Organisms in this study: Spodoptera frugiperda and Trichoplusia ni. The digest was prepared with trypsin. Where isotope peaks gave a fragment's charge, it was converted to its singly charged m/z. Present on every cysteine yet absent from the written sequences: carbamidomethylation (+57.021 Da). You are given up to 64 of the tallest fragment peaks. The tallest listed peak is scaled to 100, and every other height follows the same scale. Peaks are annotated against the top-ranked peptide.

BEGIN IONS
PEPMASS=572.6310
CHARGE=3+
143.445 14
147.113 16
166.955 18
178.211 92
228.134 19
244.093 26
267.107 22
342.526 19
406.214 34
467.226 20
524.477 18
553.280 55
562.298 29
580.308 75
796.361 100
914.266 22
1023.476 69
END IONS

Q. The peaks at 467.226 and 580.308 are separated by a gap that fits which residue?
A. The gap comes to 113.082. The residue that fits is leucine or isoleucine (L/I), residue mass 113.084.

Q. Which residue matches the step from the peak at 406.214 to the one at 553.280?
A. The distance between the peaks is 147.066, which fits the residue mass of phenylalanine (F), 147.068.

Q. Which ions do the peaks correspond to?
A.
- y1, 147.11
- y3, 406.21
- y4, 553.28
- y6, 796.36
- y9, 1023.48
- b2, 267.11
- b4, 467.23
- b5, 580.31
- b5-H2O, 562.30
- int LN, 228.13
- int NE, 244.09

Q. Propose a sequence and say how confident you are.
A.
1. HEVTILGGLNEFCVK (0.99)

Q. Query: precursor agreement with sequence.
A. That is an error of 0.0 ppm, since the calculated m/z is 572.6310.

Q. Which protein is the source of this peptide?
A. Ubiquitin-conjugating enzyme E2 H (LOC118280698, A0A9R0ESV0, Spodoptera frugiperda), residues 23 to 37; it is shared, with other genes numbering 2.